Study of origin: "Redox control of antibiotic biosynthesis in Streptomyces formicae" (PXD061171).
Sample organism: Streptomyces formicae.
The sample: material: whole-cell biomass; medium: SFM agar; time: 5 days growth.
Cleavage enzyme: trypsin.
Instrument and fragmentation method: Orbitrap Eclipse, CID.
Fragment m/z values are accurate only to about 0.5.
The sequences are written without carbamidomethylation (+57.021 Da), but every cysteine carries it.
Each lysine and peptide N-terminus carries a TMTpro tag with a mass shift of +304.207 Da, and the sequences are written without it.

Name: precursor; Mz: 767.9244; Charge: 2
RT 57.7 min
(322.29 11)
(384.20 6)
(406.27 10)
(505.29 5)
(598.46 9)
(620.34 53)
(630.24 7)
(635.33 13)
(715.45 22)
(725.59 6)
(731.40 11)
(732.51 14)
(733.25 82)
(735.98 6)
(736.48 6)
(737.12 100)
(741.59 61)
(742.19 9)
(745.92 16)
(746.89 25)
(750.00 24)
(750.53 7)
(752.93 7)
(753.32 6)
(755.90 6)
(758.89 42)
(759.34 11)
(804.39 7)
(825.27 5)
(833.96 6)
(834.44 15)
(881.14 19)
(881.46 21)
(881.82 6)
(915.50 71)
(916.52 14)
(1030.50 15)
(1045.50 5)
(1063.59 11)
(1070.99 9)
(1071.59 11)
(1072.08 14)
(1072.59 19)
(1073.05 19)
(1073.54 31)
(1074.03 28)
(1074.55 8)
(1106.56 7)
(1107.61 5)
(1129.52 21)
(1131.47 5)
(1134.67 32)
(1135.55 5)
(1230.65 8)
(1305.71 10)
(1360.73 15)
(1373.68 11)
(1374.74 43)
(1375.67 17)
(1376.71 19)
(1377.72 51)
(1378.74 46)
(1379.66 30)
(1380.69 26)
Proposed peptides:
- TVDALTSAAPER: 0.98
Modified residues: only the fixed ones; Elemental formula: C59[13C]7H112N16[15N]2O23; Calculated mass: 1533.8323 Da; Mass error: +1.3 ppm; Matched intensity: 27%; Backbone bonds with an ion: 8 of 11; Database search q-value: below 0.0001; Protein: HTH tetR-type domain-containing protein (KY5_3771c, A0A291QAQ8); Protein positions: 200-211; Taxon: Streptomyces formicae; Neutral mass: 1533.834 Da
Ion assignments: 384.20 -> y3-NH3, 406.27 -> b1, 505.29 -> b2, 620.34 -> b3, 630.24 -> y6, 731.40 -> y7, 758.89 -> prec-H2O^2, 804.39 -> b5, 915.50 -> y9, 916.52 -> y9 13C, 1030.50 -> y10, 1045.50 -> b8-H2O, 1063.59 -> b8, 1106.56 -> a9, 1129.52 -> y11, 1134.67 -> b9, 1135.55 -> b9 13C, 1360.73 -> b11